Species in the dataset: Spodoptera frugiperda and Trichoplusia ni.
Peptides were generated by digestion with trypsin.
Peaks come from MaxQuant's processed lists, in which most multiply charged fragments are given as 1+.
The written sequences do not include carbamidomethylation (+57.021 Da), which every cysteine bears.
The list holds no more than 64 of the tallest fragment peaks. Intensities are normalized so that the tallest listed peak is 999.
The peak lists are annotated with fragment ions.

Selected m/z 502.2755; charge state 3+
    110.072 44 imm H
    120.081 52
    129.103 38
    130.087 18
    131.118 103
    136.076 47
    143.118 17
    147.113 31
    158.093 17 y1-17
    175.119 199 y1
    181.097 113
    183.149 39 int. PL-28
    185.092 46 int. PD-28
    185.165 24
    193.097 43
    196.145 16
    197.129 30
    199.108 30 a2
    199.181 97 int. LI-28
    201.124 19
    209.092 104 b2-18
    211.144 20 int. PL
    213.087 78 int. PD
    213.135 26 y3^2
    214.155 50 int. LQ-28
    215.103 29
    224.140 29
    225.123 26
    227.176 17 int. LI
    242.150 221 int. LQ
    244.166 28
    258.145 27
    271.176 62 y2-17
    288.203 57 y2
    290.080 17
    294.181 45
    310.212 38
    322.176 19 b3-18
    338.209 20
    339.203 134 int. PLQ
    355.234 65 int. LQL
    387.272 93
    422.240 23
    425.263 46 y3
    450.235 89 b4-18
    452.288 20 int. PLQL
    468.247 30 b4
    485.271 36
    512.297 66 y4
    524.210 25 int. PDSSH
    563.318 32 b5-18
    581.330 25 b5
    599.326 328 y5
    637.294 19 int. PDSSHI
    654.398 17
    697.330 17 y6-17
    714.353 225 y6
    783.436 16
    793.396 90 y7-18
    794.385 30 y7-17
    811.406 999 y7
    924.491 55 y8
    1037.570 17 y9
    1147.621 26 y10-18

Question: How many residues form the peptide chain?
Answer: The peptide is 13 residues long.

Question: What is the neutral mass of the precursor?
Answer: M = (m/z − 1.00728) × 3 = 1503.805 Da.

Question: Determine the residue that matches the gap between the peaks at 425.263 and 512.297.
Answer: With a residue mass of 87.032, serine (S) matches the gap of 87.034.

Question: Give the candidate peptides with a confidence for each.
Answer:
1) EPLQLIPDSSHIR [99%]

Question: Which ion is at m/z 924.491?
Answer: m/z 924.491 corresponds to y8, i.e. the last 8 residues (IPDSSHIR), charge 1+.